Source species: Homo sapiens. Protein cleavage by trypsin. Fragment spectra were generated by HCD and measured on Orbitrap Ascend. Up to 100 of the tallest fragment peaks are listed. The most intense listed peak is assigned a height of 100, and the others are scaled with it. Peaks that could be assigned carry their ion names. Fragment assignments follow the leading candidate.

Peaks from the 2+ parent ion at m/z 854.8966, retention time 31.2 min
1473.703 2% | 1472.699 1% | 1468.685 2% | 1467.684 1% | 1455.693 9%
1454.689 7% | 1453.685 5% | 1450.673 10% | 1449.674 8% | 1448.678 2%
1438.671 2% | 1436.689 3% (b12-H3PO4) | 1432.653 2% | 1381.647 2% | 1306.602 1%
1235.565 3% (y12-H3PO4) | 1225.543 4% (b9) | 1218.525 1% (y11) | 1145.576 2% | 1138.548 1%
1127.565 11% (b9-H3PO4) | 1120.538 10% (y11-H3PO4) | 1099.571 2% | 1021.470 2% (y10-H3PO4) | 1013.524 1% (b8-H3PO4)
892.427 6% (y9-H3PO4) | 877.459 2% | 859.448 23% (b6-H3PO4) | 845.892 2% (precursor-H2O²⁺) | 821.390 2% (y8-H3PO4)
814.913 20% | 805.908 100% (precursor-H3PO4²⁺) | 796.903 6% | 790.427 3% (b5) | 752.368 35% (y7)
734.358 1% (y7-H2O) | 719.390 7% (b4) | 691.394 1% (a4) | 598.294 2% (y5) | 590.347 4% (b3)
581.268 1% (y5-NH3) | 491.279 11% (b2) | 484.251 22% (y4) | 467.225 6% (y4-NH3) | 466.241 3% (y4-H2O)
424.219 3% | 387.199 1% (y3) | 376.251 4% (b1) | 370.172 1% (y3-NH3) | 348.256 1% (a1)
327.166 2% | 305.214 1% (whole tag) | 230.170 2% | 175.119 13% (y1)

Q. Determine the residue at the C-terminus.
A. Arginine (R).

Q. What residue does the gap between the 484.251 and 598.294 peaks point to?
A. A gap of 114.043 fits asparagine (N), residue mass 114.043.

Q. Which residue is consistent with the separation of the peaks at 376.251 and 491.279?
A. gap=115.028; residue=aspartate (D); residue mass=115.027

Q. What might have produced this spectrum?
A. [TMTpro]-ADVEAS[Phospho]PGNPPDR
How sure: almost certain, 99%
Other contenders: none in contention

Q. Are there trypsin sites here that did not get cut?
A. No site was missed.